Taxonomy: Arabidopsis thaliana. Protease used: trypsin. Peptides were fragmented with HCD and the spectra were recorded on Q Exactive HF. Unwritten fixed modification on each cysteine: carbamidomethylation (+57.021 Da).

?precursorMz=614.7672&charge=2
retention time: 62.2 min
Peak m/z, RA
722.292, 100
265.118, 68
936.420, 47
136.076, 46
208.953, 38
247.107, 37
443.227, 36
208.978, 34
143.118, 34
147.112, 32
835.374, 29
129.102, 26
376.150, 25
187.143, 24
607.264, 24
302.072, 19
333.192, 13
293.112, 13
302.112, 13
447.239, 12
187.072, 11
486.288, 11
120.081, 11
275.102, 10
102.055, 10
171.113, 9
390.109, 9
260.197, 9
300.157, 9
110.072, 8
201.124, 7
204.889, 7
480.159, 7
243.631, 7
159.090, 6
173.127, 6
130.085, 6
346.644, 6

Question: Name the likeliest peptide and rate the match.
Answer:
#1 EYTIDCNWK: 99%

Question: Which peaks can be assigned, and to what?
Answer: 102.055 is a1; 129.102 is y1-H2O; 130.085 is y1-NH3; 136.076 is immonium Y; 147.112 is y1; 159.090 is immonium W; 265.118 is a2; 275.102 is b2-H2O; 293.112 is b2; 333.192 is y2; 376.150 is b3-H2O; 390.109 is int. DCN; 447.239 is y3; 607.264 is y4; 722.292 is y5; 835.374 is y6; 936.420 is y7

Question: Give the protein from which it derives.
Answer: Choline monooxygenase, chloroplastic (At4g29890, Q9SZR0), residues 249 to 257 (not unique: other genes encoding it, 4).

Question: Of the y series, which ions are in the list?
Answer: y1, y2, y3, y4, y5, y6 and y7.

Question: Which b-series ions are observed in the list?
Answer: b2.

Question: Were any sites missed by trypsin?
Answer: None were missed.